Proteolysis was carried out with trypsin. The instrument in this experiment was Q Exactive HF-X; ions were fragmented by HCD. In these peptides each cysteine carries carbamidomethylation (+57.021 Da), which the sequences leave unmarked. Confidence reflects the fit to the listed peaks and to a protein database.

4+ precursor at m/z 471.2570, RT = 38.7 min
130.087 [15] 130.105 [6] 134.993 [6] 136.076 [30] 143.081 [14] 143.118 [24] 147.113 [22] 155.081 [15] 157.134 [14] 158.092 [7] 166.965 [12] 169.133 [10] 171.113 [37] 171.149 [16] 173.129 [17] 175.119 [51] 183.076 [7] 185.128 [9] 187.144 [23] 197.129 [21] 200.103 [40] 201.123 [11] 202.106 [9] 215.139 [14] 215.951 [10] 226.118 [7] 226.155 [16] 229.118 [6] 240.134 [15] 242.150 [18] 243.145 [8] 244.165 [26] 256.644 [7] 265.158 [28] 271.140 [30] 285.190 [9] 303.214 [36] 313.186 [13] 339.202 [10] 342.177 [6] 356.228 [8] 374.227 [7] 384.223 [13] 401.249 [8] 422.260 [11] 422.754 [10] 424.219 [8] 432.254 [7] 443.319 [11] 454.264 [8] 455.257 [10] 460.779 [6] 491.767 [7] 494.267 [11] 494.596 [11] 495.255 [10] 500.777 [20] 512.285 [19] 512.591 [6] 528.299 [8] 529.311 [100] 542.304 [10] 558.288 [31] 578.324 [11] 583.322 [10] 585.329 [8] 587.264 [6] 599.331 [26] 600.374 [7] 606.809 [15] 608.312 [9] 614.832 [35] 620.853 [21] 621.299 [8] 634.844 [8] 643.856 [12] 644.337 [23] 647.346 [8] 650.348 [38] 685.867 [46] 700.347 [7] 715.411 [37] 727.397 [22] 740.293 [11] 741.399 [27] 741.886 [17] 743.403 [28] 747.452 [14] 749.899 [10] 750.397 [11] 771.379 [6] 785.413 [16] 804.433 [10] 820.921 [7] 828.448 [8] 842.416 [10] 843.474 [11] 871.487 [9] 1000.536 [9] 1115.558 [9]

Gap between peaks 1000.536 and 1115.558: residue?
The gap equals 115.022 and corresponds to aspartate (D), which has a residue mass of 115.027.

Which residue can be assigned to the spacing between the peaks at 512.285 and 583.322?
The spacing comes out at 71.037. That corresponds to alanine (A), residue mass 71.037.

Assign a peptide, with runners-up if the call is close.
LGAAAQAALDEKVDPEKR
Probability correct: 0.99

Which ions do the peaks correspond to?
143.081: int AA
143.118: a(2)
157.134: int AL-CO
158.092: y(1)-NH3
171.113: b(2)
175.119: y(1)
185.128: int AL
200.103: int AQ
201.123: int LD-CO
229.118: int LD
242.150: b(3)
256.644: y(4)-NH3(2+)
265.158: y(4)(2+)
271.140: int AAQ
285.190: a(4)
303.214: y(2)
313.186: b(4)
342.177: int AAAQ
356.228: a(5)
384.223: b(5)
432.254: y(3)
491.767: y(8)-H2O(2+)
494.267: b(6)-H2O
495.255: b(6)-NH3
500.777: y(8)(2+)
512.285: b(6)
529.311: y(4)
558.288: y(9)(2+)
583.322: b(7)
614.832: y(10)(2+)
644.337: y(5)
650.348: y(11)(2+)
685.867: y(12)(2+)
743.403: y(6)
749.899: y(13)(2+)
750.397: y(13)(2+) M+1
785.413: y(14)(2+)
820.921: y(15)(2+)
871.487: y(7)
1000.536: y(8)
1115.558: y(9)

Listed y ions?
y1, y2, y3, y4, y5, y6, y7, y8, y9, y10, y11, y12, y13, y14 and y15.

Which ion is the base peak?
The identity of the m/z 529.311 peak is y(4): the last 4 residues (PEKR), charge 1+.

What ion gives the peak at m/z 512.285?
That peak, m/z 512.285, is b(6): the first 6 residues (LGAAAQ), charge 1+.

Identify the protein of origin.
Uncharacterized protein (Esi_0232_0045, D7FSF0), residues 172 to 189.